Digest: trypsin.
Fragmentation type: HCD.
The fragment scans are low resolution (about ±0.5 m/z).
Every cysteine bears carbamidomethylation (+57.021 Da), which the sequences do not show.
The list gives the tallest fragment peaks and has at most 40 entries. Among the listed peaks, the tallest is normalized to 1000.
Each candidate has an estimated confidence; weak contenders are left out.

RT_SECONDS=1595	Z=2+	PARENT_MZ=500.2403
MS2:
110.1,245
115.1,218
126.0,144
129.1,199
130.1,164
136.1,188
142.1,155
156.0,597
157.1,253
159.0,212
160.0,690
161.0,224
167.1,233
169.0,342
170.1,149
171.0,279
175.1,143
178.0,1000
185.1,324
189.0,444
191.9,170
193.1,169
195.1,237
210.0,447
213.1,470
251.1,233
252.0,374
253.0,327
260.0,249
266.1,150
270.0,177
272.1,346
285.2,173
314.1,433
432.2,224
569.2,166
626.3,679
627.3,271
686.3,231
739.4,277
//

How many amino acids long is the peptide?
The peptide has 10 residues.

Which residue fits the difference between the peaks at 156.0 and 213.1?
gap=57.1; residue=glycine (G); residue mass=57.0

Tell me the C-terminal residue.
Histidine, H.

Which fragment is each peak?
| m/z | ion |
|---|---|
| 156.0 | y1 |
| 213.1 | y2 |
| 195.1 | y2-H2O |
| 569.2 | b6-H2O |
| 189.0 | a2 |
| 314.1 | y3 or b3 |
| 686.3 | y7 or b7 |
| 110.1 | Imm-H |

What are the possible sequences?
ESPSVSVTGH (secure, 99%)

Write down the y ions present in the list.
y1 and y2.

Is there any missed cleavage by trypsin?
No missed sites.

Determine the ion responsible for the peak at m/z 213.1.
That peak, m/z 213.1, is y2: the last 2 residues (GH), charge 1+.